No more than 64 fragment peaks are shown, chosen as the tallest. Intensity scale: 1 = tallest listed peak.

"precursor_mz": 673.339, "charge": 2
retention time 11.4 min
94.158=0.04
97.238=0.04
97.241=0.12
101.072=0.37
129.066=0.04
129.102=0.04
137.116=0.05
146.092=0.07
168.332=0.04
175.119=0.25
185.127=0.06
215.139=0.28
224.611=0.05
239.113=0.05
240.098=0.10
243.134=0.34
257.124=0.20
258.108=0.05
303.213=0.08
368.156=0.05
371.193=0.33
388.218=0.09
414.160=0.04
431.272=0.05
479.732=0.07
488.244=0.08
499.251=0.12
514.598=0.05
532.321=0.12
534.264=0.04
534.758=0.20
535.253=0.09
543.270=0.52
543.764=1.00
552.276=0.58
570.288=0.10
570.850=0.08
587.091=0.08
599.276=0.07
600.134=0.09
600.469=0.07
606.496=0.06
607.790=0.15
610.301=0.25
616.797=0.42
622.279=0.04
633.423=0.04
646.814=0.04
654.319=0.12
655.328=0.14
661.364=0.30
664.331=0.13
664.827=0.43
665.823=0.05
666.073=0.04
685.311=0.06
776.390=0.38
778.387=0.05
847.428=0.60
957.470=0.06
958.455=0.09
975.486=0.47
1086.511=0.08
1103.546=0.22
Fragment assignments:
175.119 y1 +R
303.213 y2 +K
431.272 y3 +Q
532.321 y4 +T
661.364 y5 +E
776.390 y6 +D
847.428 y7 +A
975.486 y8 +Q
488.244 y8 2+
1103.546 y9 +Q
552.276 y9 2+
616.797 y10 2+ +E
243.134 b2 +LE
371.193 b3 +Q
499.251 b4 +Q
570.288 b5 +A
685.311 b6 +D
957.470 y8-H2O
958.455 y8-NH3
479.732 y8-NH3 2+
1086.511 y9-NH3
543.270 y9-H2O 2+
543.764 y9-NH3 2+
607.790 y10-H2O 2+
215.139 a2
664.331 prec-H2O 2+
664.827 prec-NH3 2+
240.098 int(EQ-H2O)
257.124 int(QQ)
258.108 int(EQ)
101.072 imm(Q)
Candidates, best first:
1) LEQQADETQKR 99%
Modified residues: none
Chemical formula: C54H92N18O22
Calculated mass: 1344.6634 Da
Bonds covered: 10 of 10
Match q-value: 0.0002
Observed mass: 1344.663 Da
Residues the ladder does not order: none

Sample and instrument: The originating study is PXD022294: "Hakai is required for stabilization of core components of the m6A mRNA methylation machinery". The specimen is from Drosophila melanogaster. Experimental condition: strain: S2R+; material: cells; silac mix: Hakai knockdown (heavy) vs lacZ control knockdown (light), forward. The proteins were cleaved with trypsin. Fragmentation by HCD; spectra measured on Q Exactive Plus.